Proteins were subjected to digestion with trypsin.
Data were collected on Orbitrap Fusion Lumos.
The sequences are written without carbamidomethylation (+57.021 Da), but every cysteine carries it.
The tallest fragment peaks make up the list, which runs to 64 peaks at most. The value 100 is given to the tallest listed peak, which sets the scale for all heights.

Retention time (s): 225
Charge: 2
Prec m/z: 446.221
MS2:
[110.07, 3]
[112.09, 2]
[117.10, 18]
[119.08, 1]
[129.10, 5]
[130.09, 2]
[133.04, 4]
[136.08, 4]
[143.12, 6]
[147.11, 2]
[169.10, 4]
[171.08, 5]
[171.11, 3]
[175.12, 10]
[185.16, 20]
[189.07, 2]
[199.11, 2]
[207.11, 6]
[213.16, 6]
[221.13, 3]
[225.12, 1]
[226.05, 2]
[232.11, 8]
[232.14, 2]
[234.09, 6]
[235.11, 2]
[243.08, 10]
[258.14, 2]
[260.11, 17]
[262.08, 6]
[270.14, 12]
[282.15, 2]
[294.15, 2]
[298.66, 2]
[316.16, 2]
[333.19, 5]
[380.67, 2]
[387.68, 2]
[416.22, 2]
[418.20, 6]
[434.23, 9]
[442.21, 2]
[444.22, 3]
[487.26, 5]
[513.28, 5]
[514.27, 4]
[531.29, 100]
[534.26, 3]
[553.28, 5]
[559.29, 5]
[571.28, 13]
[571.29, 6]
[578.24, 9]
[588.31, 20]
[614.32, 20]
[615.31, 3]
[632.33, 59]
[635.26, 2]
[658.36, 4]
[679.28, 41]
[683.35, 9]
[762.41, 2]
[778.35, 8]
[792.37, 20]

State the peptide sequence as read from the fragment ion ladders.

Precursor m/z 446.221 at 2+ works out to 890.427 Da neutral mass.

Start at 19.018 (water plus a proton) and follow the y series from the C-terminus:
y1 175.12: +156.10 = R
y2 232.14: +57.02 = G
y3 333.19: +101.05 = T
y4 434.23: +101.04 = T
y5 531.29: +97.06 = P
y6 632.33: +101.04 = T
y7 792.37: +160.04 = C(+57.02)
Last y ion to whole peptide (MH+): 99.06 = V

Spectrum assigned to VCTPTTGR (calc. 890.428 Da).

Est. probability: 99%
Annotated peaks:
| m/z | ion |
|---|---|
| 112.09 | R-NH3 immonium |
| 133.04 | C(cam) immonium |
| 171.11 | internal-TP-CO |
| 175.12 | y1+ |
| 199.11 | internal-TP |
| 232.11 | a2+ |
| 232.14 | y2+ |
| 234.09 | internal-CT-CO |
| 260.11 | b2+ |
| 262.08 | internal-CT |
| 316.16 | y3-NH3+ |
| 333.19 | y3+ |
| 387.68 | y7-H2O++ |
| 416.22 | y4-H2O+ |
| 434.23 | y4+ |
| 513.28 | y5-H2O+ |
| 514.27 | y5-NH3+ |
| 531.29 | y5+ |
| 614.32 | y6-H2O+ |
| 615.31 | y6-NH3+ |
| 632.33 | y6+ |
| 792.37 | y7+ |